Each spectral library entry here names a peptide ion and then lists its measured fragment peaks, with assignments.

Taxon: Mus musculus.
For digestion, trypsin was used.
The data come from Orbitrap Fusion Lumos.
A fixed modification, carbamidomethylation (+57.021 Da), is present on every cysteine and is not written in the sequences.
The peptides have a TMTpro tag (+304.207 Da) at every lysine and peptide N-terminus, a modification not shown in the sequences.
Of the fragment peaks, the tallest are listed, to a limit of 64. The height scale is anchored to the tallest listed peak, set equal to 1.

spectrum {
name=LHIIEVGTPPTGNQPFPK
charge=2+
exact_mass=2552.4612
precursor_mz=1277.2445
MZ 110.0714 INT 0.065 = imm. H
MZ 217.1365 INT 0.025
MZ 223.1567 INT 0.050 = internal HI-CO
MZ 230.1712 INT 0.121
MZ 251.1508 INT 0.072 = internal HI
MZ 305.2158 INT 0.154 = cleaved tag
MZ 319.2106 INT 0.039
MZ 364.2358 INT 0.040 = internal HII
MZ 388.2909 INT 0.059
MZ 390.3069 INT 0.158 = a1
MZ 393.2571 INT 0.028
MZ 418.3005 INT 0.494 = b1
MZ 451.3217 INT 0.091 = y1
MZ 455.7880 INT 0.024
MZ 467.2287 INT 0.059 = internal PPTGN
MZ 484.2530 INT 0.091
MZ 493.2830 INT 0.030 = internal HIIE
MZ 527.3661 INT 0.165 = a2
MZ 548.3752 INT 1.000 = y2
MZ 555.3596 INT 0.765 = b2
MZ 567.2853 INT 0.036
MZ 578.2644 INT 0.033
MZ 595.2861 INT 0.125 = internal PPTGNQ
MZ 640.4496 INT 0.187 = a3
MZ 668.3019 INT 0.025
MZ 668.4449 INT 0.449 = b3
MZ 695.4478 INT 0.066 = y3
MZ 697.3312 INT 0.024
MZ 753.5248 INT 0.028
MZ 754.5317 INT 0.031
MZ 781.5258 INT 0.237 = b4
MZ 792.4976 INT 0.339 = y4
MZ 811.4116 INT 0.061
MZ 812.4209 INT 0.070
MZ 822.3873 INT 0.028
MZ 839.4064 INT 0.052
MZ 840.4105 INT 0.064
MZ 882.5831 INT 0.038 = a5
MZ 883.5769 INT 0.052
MZ 902.5515 INT 0.023
MZ 903.5352 INT 0.092 = y5-NH3
MZ 904.5256 INT 0.062
MZ 910.5716 INT 0.280 = b5
MZ 911.5757 INT 0.306 = b5 isotope
MZ 982.6568 INT 0.038
MZ 1009.6432 INT 0.104 = b6
MZ 1010.6407 INT 0.145
MZ 1066.6599 INT 0.074 = b7
MZ 1067.6647 INT 0.084 = b7 isotope
MZ 1092.6204 INT 0.027
MZ 1123.6981 INT 0.036
MZ 1139.7289 INT 0.035
MZ 1140.7162 INT 0.029
MZ 1149.7023 INT 0.078 = b8-H2O
MZ 1150.7028 INT 0.102 = b8-H2O isotope
MZ 1167.7078 INT 0.033 = b8
MZ 1168.7142 INT 0.081
MZ 1214.6378 INT 0.024
MZ 1231.6720 INT 0.035
MZ 1232.6659 INT 0.049
MZ 1290.7224 INT 0.025
MZ 1370.7611 INT 0.031
MZ 1386.7963 INT 0.067
MZ 1387.7850 INT 0.150
}
Match confidence: 99%